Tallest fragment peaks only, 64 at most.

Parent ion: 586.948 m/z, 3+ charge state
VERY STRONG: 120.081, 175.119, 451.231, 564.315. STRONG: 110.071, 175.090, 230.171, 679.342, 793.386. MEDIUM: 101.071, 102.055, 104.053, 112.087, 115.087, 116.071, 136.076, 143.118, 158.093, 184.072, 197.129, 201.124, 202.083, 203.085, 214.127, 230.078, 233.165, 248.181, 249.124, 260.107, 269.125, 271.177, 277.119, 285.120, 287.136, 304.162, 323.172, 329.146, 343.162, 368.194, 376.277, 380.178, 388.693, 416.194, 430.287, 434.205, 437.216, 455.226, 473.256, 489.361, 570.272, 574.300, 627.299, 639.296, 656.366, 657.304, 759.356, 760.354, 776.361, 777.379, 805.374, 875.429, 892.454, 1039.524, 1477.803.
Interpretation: (+229.16)-DQFWGQETSFER 90%
Chemical formula: C76[13C]4H112N19[15N]O25
Monoisotopic mass: 1757.8212 Da
Intensity explained: 38%
Cleavages seen: 4 of 11
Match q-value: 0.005
Organism: Homo sapiens
Residues the ladder does not order: D1-Q2, F3-S9
Peak labels: immonium Q 101.071, immonium E 102.055, immonium R-NH3 112.087, immonium F 120.081, y1-NH3 158.093, y1 175.119, tag ion 230.171, y2-NH3 287.136, y2 304.162, y3-NH3 434.205, y3 451.231, b2 473.256

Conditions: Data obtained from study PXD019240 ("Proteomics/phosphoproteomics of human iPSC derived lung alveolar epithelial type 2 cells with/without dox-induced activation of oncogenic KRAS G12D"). Species sampled: Homo sapiens. Sample details: strain: iPSC line with NKX2-1 GFP and SFTPC tdTomato reporters; material: iPSC-derived alveolar epithelial type 2 cells; genotype: doxycycline-inducible KRAS G12D in AAVS1; extract: whole proteome; tmt mix: doxycycline vs vehicle. The sample was digested using trypsin. The spectra were recorded on Q Exactive HF-X. Processing: isotope clusters collapsed and converted to charge 1; other peaks left as measured.